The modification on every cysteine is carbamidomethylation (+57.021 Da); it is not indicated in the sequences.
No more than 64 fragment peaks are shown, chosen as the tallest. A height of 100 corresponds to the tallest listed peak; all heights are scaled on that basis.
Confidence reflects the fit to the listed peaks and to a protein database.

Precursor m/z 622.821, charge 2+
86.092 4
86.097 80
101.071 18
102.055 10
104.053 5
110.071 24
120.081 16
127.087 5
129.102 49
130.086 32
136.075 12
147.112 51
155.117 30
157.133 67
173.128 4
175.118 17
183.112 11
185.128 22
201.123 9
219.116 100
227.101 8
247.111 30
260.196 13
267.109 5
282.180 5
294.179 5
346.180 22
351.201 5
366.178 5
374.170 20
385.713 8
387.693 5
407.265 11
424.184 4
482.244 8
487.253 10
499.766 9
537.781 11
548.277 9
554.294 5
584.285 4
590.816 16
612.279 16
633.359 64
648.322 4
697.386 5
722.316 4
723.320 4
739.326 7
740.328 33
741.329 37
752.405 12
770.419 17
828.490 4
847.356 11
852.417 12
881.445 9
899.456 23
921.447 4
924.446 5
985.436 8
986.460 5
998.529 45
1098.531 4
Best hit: M(ox)VVEHPEFLK (very strong, 99%)
Calculated mass: 1243.6271 Da
Labelled peaks: L/I immonium at 86.097, E immonium at 102.055, M immonium at 104.053, H immonium at 110.071, F immonium at 120.081, y1-H2O at 129.102, y1-NH3 at 130.086, y1 at 147.112, b2-CH4SO at 183.112, a2 at 219.116, int. PE at 227.101, b2 at 247.111, y2 at 260.196, int. EH at 267.109, b3-CH4SO at 282.180, b3 at 346.180, int. VEH at 366.178, int. PEF at 374.170, y6++ at 385.713, y3 at 407.265, int. PEFL at 487.253, y8++ at 499.766, b5-CH4SO at 548.277, a5 at 584.285, prec-CH4SO++ at 590.816, b5 at 612.279, y5 at 633.359, y6-H2O at 752.405, y6 at 770.419, y7-H2O at 881.445, y7 at 899.456, b8-CH4SO at 921.447, b8 at 985.436, y8 at 998.529, b9 at 1098.531

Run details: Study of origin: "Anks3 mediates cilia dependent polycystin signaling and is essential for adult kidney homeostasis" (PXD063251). The origin of the sample is Mus musculus. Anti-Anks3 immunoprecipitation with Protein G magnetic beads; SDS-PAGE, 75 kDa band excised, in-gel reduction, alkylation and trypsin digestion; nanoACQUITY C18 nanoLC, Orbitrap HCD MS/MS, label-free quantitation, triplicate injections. Sample details: strain: Pkd1 flox/flox; Pax8rtTA; TetOCre; material: primary kidney cell culture; extract: anti-Anks3 immunoprecipitate, 75 kDa gel band. The protease used was trypsin. The data come from Q Exactive Plus.